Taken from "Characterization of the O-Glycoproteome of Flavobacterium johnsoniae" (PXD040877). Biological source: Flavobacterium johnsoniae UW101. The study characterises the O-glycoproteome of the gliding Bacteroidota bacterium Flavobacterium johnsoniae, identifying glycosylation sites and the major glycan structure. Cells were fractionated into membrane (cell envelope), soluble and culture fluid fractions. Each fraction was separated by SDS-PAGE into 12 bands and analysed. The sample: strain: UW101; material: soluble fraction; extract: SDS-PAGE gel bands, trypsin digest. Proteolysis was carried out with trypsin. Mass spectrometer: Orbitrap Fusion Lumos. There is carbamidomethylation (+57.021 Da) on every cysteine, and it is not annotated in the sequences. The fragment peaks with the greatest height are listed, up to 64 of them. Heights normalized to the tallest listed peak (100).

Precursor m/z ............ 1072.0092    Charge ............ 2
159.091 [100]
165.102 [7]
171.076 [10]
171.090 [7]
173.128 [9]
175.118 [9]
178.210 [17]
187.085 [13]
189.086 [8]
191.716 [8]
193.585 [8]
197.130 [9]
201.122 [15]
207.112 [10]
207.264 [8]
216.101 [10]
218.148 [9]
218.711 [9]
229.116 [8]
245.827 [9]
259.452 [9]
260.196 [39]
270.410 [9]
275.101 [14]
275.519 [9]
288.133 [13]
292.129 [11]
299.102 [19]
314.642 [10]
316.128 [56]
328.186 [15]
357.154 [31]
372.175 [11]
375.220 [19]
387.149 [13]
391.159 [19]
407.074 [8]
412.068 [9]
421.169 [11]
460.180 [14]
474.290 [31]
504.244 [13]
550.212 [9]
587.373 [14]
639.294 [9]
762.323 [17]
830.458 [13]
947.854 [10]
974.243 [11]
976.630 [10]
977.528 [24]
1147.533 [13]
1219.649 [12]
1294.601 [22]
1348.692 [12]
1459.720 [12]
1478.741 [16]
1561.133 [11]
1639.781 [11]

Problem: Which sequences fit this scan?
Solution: STWEYQEELFQDIVDLK
Assignment confidence: 99%

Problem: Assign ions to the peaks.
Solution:
159.091,immonium W
260.196,y2+
357.154,b3-H2O+
474.290,y4+
977.528,y8+
375.220,y3+
391.159,internal FQD
328.186,internal DIV
587.373,y5+
387.149,internal QEE
504.244,internal LFQD
830.458,y7+
1219.649,y10+
1348.692,y11+
1459.720,y12-NH3+
421.169,internal EYQ
372.175,internal EEL
171.076,b2-H2O+
550.212,internal EYQE
189.086,b2+

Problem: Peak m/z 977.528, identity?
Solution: The peak at m/z 977.528 is the ion y8+, which here means the last 8 residues (FQDIVDLK), charge 1+.